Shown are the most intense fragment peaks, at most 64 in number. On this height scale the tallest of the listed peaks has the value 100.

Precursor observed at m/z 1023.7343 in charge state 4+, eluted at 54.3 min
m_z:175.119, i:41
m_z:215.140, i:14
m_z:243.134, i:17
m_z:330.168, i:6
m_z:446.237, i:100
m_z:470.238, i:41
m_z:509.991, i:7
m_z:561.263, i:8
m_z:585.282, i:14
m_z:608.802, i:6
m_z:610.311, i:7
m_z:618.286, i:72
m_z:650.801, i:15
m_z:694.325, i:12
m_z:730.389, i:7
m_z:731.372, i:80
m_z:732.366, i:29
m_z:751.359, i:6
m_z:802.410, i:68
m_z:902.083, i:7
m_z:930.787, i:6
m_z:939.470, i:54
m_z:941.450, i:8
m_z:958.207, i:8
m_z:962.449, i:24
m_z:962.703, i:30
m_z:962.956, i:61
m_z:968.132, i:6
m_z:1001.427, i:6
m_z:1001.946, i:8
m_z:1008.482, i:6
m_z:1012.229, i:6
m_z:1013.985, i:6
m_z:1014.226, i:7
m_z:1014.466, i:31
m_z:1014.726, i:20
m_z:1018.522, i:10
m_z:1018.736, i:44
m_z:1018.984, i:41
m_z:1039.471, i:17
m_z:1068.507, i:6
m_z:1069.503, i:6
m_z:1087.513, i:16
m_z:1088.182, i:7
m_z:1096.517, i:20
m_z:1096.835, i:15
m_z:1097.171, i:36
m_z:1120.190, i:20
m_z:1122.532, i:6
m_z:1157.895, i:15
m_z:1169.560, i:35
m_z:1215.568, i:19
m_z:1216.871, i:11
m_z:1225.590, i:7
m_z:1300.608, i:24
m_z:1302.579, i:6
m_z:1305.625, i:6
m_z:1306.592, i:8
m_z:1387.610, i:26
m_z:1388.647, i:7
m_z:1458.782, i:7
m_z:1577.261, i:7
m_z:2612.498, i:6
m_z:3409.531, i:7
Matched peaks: {"y1 +R": 175.12, "y4 +GVD": 446.24, "y5 +D": 561.26, "y6 +G": 618.29, "y7 +L": 731.37, "y8 +A": 802.41, "y9 +H": 939.47, "y9^2+": 470.24, "y10 +E": 1068.51, "y11 +T": 1169.56, "y11^2+": 585.28, "y12 +M": 1300.61, "y12^2+": 650.80, "y13^2+ +S": 694.33, "b27^2+": 1577.26, "LE-28 internal": 215.14, "LE internal": 243.13, "VTE internal": 330.17, "y10 isotope": 1069.50}
Likeliest peptide: [-17.0265]-QQPEFQLPVTEPDINNRLESLC[+57.0215]LSMTEHALGDGVDR
Confidence: strong
PTMs: cyclisation to pyroglutamate on the N-terminus and carbamidomethylation on C22
Chemical formula: C174H275N49O61S2
Precursor error: -6.9 ppm
Backbone bonds with an ion: 11 of 35
Source protein: Protein Smaug homolog 1 (SAMD4A, Q9UPU9)
Position in protein: 679-714
Taxon: Homo sapiens
Observed mass: 4090.908 Da

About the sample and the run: The sample analysed here came from Homo sapiens. These are HCD spectra.